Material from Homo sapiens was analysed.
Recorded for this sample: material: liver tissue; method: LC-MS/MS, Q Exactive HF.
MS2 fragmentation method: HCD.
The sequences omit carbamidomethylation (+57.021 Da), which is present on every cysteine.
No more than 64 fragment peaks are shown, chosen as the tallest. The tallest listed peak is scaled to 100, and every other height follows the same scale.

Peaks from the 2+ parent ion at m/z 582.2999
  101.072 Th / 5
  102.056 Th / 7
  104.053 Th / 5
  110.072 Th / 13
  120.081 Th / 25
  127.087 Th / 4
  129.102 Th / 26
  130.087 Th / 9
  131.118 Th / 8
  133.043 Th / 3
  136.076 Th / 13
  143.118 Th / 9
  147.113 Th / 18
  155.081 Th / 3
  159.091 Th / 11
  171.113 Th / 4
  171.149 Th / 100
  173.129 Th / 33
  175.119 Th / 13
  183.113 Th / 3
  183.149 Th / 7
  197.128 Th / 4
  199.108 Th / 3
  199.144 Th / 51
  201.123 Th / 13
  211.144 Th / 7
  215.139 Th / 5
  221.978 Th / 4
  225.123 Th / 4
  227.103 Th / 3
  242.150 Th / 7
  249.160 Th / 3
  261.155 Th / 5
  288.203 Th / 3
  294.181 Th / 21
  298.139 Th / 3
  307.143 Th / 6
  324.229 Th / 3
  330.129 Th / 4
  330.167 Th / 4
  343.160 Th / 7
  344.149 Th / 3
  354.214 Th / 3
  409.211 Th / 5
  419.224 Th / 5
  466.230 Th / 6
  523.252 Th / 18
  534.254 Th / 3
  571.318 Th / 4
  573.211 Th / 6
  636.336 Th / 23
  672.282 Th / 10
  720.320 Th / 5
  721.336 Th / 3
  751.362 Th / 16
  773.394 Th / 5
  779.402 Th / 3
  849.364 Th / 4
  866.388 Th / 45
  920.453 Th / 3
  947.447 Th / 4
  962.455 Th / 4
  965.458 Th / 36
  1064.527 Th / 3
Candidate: VVVN(+0.98)DLGGDFK (99%)
Modified residues: deamidation on N4; Molecular formula: C52H82N12O18; Calculated mass: 1162.5870 Da; Bond coverage: 10 of 10; Source protein: Peroxisomal multifunctional enzyme type 2 (HSD17B4, P51659); Location: 36-46; Species: Homo sapiens; Residues whose order the peaks leave open: none
Assignments: 171.149 is a2, 199.144 is b2, 866.388 is y8, 965.458 is y9, 129.102 is y1-18, 120.081 is F immonium, 636.336 is y6, 294.181 is y2, 147.113 is y1, 523.252 is y5, 751.362 is y7, 130.087 is y1-17, 143.118 is int LG-28, 343.160 is int DLGG, 466.230 is y4, 409.211 is y3, 330.129 is int VN(+0.98)D, 171.113 is int LG, 947.447 is y9-18, 849.364 is y8-17, 1064.527 is y10